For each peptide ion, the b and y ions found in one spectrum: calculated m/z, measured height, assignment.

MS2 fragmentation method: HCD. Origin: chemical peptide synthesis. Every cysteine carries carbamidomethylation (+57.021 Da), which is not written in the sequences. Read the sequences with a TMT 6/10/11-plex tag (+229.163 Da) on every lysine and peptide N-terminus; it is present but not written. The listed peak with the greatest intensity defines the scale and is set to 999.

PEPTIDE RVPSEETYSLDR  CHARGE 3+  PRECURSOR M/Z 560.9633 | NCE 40
175.119 : 999 (y1)
490.262 : 380 (y4)
754.373 : 370 (y6)
653.325 : 270 (y5)
193.639 : 260 (b1 2+)
464.258 : 230 (b6 2+)
514.782 : 230 (b7 2+)
399.737 : 180 (b5 2+)
639.830 : 150 (b9 2+)
883.416 : 150 (y7)
596.314 : 140 (b8 2+)
753.885 : 110 (b11 2+)
1196.543 : 100 (y10)
403.230 : 90 (y3)
290.146 : 70 (y2)
927.510 : 70 (b6)
1028.557 : 70 (b7)
1099.490 : 70 (y9)
1012.458 : 60 (y8)
335.216 : 50 (b4 2+)
386.271 : 50 (b1)
798.467 : 50 (b5)
485.340 : 30 (b2)
1295.611 : 30 (y11)
243.174 : 20 (b2 2+)
291.700 : 20 (b3 2+)
1278.653 : 20 (b9)
669.424 : 10 (b4)
696.372 : 10 (b10 2+)
1191.621 : 10 (b8)

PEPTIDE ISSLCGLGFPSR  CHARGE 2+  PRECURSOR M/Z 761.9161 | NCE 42
175.119 : 999 (y1)
343.254 : 950 (b1)
359.204 : 704 (y3)
847.455 : 672 (b6)
517.318 : 590 (b3)
1180.578 : 524 (y11)
430.286 : 459 (b2)
1017.560 : 459 (b8)
630.402 : 377 (b4)
563.294 : 246 (y5)
790.433 : 246 (b5)
733.399 : 213 (y7)
893.430 : 197 (y8)
960.539 : 197 (b7)
506.272 : 147 (y4)
1093.546 : 147 (y10)
1006.514 : 98 (y9)
262.151 : 82 (y2)
676.378 : 82 (y6)
1164.628 : 65 (b9)

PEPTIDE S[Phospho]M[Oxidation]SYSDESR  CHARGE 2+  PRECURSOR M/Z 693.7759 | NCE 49
262.151 : 999 (y2)
175.119 : 689 (y1)
391.194 : 659 (y3)
756.316 : 170 (y6)
843.348 : 130 (y7)
506.221 : 110 (y4)
593.253 : 100 (y5)
397.169 : 80 (b1)

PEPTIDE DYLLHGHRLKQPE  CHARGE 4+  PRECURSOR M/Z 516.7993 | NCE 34
597.351 : 999 (y8 2+)
665.881 : 649 (y9 2+)
621.345 : 619 (b3)
508.260 : 500 (b2)
444.256 : 400 (y9 3+)
734.429 : 350 (b4)
345.197 : 240 (b1)
568.841 : 190 (y7 2+)
245.113 : 170 (y2)
722.423 : 120 (y10 2+)
607.361 : 110 (b11 3+)
148.060 : 60 (y1)
436.247 : 60 (b5 2+)
500.311 : 40 (y6 2+)
564.675 : 40 (b10 3+)
464.758 : 30 (b6 2+)
481.951 : 30 (y10 3+)
574.000 : 30 (y12 3+)
667.880 : 20 (b9 2+)
843.514 : 20 (y5)
407.895 : 10 (b8 3+)
730.430 : 10 (y4)
871.488 : 10 (b5)

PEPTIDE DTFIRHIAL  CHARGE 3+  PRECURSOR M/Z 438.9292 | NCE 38
431.753 : 999 (b5 2+)
500.282 : 599 (b6 2+)
132.102 : 180 (y1)
593.313 : 140 (b3)
862.498 : 130 (b5)
706.397 : 120 (b4)
446.245 : 110 (b2)
556.824 : 100 (b7 2+)
203.139 : 90 (y2)
345.197 : 80 (b1)
592.343 : 30 (b8 2+)
609.383 : 20 (y5)
722.467 : 10 (y6)

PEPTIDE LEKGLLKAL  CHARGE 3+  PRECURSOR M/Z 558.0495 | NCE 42
500.334 : 999 (b5 2+)
560.397 : 819 (y3)
343.254 : 739 (b1)
472.297 : 739 (b2)
556.876 : 699 (b6 2+)
665.447 : 679 (y8 2+)
600.926 : 500 (y7 2+)
673.481 : 500 (y4)
843.586 : 490 (y6)
443.792 : 460 (b4 2+)
415.281 : 260 (b3 2+)
999.660 : 170 (b5)
786.565 : 130 (y5)
1112.744 : 120 (b6)
886.576 : 110 (b4)
829.555 : 80 (b3)
132.102 : 40 (y1)
203.139 : 40 (y2)
735.505 : 30 (b7 2+)

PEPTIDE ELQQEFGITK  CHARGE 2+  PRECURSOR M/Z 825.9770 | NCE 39
359.213 : 999 (b1)
477.323 : 699 (y2)
600.355 : 559 (b3)
857.457 : 559 (b5)
376.276 : 539 (y1)
472.297 : 509 (b2)
647.429 : 440 (y4)
794.497 : 420 (y5)
728.414 : 340 (b4)
1061.547 : 330 (b7)
1051.599 : 310 (y7)
923.540 : 250 (y6)
1004.525 : 200 (b6)
1174.631 : 180 (b8)
590.407 : 150 (y3)
1179.657 : 140 (y8)
1292.741 : 130 (y9)
1275.678 : 70 (b9)